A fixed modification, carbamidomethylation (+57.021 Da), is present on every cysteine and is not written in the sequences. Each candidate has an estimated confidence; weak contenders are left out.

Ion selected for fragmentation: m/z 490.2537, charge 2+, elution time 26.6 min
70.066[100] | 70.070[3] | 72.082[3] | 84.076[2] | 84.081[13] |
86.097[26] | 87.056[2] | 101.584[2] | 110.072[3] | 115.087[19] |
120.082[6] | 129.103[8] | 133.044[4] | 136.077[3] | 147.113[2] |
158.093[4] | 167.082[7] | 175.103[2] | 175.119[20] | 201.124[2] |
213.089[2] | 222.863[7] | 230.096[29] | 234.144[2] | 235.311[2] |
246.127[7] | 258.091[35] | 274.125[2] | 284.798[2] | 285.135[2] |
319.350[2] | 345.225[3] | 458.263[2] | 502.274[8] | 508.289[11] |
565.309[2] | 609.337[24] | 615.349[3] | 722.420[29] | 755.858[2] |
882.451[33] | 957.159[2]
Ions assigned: [(175.12, "y1 +R"), (345.23, "y3 +GL"), (508.29, "y4 +Y"), (609.34, "y5 +T"), (722.42, "y6 +L"), (882.45, "y7 +C"), (258.09, "b2 +PC"), (158.09, "y1-NH3"), (230.10, "a2"), (70.07, "imm. P"), (86.10, "imm. L/I"), (133.04, "imm. C(cam)"), (136.08, "imm. Y")]
Ranked matches: {"PCLTYGLR": "confident, 99%"}
Formula: C43H70N12O12S | Explained intensity: 73% | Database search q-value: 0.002 | Measured neutral mass: 978.493 Da

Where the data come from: Material from Sordaria macrospora was analysed. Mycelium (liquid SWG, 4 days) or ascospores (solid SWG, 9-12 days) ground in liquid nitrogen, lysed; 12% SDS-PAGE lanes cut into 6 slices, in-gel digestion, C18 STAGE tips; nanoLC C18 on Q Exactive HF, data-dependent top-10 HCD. Recorded for this sample: genotype: wild type; medium: SWG medium. The proteins had been digested by trypsin. The instrument in this experiment was Q Exactive HF; ions were fragmented by HCD.